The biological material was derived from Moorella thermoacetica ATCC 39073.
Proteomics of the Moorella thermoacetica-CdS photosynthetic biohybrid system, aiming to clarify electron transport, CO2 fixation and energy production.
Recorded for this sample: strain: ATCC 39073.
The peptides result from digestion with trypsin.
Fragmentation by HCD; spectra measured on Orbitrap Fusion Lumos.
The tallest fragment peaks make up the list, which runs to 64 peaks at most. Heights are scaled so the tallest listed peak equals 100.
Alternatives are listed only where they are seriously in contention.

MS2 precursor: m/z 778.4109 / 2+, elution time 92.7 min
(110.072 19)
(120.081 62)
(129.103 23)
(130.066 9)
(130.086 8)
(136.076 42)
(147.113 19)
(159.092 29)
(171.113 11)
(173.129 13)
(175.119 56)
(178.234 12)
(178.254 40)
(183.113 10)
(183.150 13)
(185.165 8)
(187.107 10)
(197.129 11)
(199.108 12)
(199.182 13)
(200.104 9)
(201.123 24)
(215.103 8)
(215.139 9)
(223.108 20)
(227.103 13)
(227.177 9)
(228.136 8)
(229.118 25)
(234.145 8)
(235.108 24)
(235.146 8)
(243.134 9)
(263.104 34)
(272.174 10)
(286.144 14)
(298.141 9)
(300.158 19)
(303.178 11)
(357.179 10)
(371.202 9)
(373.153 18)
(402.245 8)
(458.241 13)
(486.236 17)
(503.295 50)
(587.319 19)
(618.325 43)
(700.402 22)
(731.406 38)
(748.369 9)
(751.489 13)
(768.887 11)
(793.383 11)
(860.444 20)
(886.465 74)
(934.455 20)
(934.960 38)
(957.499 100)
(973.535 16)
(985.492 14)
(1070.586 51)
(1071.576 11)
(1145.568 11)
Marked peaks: {"y(1) +R": 175.119, "y(5)": 587.319, "y(6) +L": 700.402, "y(8) +GE": 886.465, "y(9) +A": 957.499, "y(10) +L": 1070.586, "b(2) +ID": 229.118, "b(3) +A": 300.158, "b(4) +W": 486.236, "a(2)": 201.123, "a(4)": 458.241, "int. DAW": 373.153, "imm. W": 159.092}
Matches:
1) IDAWLAGELPEVSR, 50%
2) LDAWLAGELPEVSR, 50%
I/L variants: identical fragment masses.
Measured neutral mass: 1554.807 Da